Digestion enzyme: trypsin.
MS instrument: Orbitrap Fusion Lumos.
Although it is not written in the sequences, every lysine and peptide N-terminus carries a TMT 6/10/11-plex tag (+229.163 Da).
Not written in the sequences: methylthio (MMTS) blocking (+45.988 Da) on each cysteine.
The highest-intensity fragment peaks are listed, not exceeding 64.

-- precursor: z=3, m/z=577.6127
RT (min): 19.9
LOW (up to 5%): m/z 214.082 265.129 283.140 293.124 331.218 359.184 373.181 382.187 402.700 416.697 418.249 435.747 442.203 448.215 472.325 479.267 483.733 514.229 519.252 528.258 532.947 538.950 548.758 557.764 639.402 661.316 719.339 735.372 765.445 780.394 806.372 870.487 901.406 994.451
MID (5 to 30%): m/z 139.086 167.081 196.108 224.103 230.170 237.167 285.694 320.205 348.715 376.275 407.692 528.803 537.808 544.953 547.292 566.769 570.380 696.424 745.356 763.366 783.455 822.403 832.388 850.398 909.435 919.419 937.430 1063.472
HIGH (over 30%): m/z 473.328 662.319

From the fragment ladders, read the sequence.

The precursor at m/z 577.6127 with charge 3+ has a neutral mass of 1729.816 Da.

y ions read from the C-terminal end; the starting point is water plus a proton (19.018):
y1 376.275: +357.257 = K(+229.16)
y2 473.328: +97.053 = P
y3 570.380: +97.052 = P
Last y -> MH+ (whole peptide): 1160.44 = an unassigned stretch

b series, N-terminal end first, starting from the mass of a proton (1.007):
b1 331.218: +330.211 = T with the terminal +229.16
b2 418.249: +87.031 = S
b3 547.292: +129.043 = E
b4 662.319: +115.027 = D
b5 763.366: +101.047 = T
b6 850.398: +87.032 = S
b7 937.430: +87.032 = S
b8 994.451: +57.021 = G

b 994.451 plus y 570.380 differs from the neutral mass plus two protons by 167.00 = S(+79.97)

Peptide matched to the spectrum: TSEDTSSGS[Phospho]PPK, computed mass 1729.818 Da.

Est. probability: 99%
Annotation: y2 at 473.328 | b4 at 662.319 | y3 2+ at 285.694 | b6 at 850.398 | b5 at 763.366 | y4-H3PO4 2+ at 320.205 | y5-H3PO4 2+ at 348.715 | y5-H3PO4 at 696.424 | y1 at 376.275 | b7 at 937.430 | b9-H3PO4 at 1063.472 | y3 at 570.380 | b6-H2O at 832.388 | b3 at 547.292 | precursor-H3PO4 3+ at 544.953 | b5-H2O at 745.356 | intact tag at 230.170 | y6-H3PO4 at 783.455 | b7-H2O at 919.419 | y2 2+ at 237.167 | a6 at 822.403 | a7 at 909.435 | y4-H3PO4 at 639.402 | y7-H3PO4 at 870.487 | b2 at 418.249 | b8 at 994.451 | b1 at 331.218 | a5 at 735.372 | y7-H3PO4 2+ at 435.747